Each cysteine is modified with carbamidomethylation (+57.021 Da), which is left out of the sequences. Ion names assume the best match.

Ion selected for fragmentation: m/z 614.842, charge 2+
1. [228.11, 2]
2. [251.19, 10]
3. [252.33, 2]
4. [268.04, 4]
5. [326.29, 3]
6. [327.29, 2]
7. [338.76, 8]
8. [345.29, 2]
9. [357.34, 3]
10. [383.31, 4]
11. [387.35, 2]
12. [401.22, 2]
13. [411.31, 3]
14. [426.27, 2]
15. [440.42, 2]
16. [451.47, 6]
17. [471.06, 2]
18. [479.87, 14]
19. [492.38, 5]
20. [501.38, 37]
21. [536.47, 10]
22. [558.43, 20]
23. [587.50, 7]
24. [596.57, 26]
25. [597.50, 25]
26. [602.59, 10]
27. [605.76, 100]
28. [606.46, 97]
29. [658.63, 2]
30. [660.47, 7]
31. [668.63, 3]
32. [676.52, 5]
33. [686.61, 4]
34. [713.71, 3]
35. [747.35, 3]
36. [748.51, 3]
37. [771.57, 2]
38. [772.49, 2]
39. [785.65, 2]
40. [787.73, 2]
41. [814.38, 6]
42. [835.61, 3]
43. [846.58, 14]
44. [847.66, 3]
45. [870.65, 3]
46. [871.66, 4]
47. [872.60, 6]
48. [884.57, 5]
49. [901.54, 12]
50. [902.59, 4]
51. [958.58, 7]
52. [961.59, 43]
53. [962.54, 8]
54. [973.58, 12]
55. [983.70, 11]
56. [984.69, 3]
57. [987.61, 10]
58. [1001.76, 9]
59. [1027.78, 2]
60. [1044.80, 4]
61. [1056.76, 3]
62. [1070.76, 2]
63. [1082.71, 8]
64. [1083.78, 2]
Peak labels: 251.19 [b2-17], 345.29 [y3], 383.31 [b3], 440.42 [b4], 536.47 [y10-18(2+)], 605.76 [prec-18(2+)], 660.47 [y6], 771.57 [y7-18], 772.49 [y7-17], 846.58 [y8], 847.66 [y8 13C], 884.57 [b8], 961.59 [y9], 962.54 [y9 13C], 983.70 [b9], 984.69 [b9 13C], 1082.71 [b10], 1083.78 [b10 13C]
Best match: (+26.02)-LKDGEVSEVVK [0.65]

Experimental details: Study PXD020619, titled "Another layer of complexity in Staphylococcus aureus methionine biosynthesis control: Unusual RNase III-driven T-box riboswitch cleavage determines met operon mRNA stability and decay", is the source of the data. Sample species: Staphylococcus aureus subsp. aureus str. Newman. Recorded for this sample: strain: Newman; material: cells; medium: chemically defined medium without methionine; treatment: methionine addition after methionine deprivation; dose: 10 mM methionine. Peptides were produced with trypsin as the protease. The fragment scans are low resolution (about ±0.5 m/z).